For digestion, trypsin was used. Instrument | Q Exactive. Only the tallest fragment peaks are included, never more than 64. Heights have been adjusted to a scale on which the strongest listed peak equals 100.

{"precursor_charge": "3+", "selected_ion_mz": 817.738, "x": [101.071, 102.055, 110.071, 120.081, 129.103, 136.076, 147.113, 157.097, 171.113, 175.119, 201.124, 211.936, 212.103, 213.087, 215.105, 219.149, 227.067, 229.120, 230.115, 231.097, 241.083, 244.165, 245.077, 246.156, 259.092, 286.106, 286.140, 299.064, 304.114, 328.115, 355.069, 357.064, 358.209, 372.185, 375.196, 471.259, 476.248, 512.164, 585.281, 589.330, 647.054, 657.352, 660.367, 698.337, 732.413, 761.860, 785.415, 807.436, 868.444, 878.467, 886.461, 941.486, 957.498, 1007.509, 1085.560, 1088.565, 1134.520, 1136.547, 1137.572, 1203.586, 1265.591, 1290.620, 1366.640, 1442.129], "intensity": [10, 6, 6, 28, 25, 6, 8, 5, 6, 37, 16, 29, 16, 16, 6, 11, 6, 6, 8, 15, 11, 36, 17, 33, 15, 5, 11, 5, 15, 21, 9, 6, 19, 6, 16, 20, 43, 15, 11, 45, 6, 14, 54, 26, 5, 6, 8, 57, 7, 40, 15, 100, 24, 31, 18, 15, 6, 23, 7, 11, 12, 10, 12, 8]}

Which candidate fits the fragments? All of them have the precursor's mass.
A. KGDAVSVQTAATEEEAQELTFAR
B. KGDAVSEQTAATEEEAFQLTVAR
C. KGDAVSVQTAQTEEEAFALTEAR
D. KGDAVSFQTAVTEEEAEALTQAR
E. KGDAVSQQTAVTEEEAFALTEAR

It is C, KGDAVSVQTAQTEEEAFALTEAR. Count of matched b and y ions: 8 for A, 4 for B, 19 for C, 4 for D and 15 for E.

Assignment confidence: high
Peak assignments: 175.12 y1 +R, 246.16 y2 +A, 375.20 y3 +E, 476.25 y4 +T, 589.33 y5 +L, 660.37 y6 +A, 807.44 y7 +F, 878.47 y8 +A, 1007.51 y9 +E, 1136.55 y10 +E, 1265.59 y11 +E, 1366.64 y12 +T, 372.19 b4, 471.26 b5 +V, 657.35 b7 +SV, 785.42 b8 +Q, 886.46 b9 +T, 957.50 b10 +A, 1085.56 b11 +Q, 230.12 y4-NH3^2, 868.44 b9-H2O, 171.11 int AV, 213.09 int TE-H2O, 231.10 int TE, 241.08 int EE-H2O, 259.09 int EE, 286.14 int DAV, 101.07 Imm-Q, 102.06 Imm-E, 120.08 Imm-F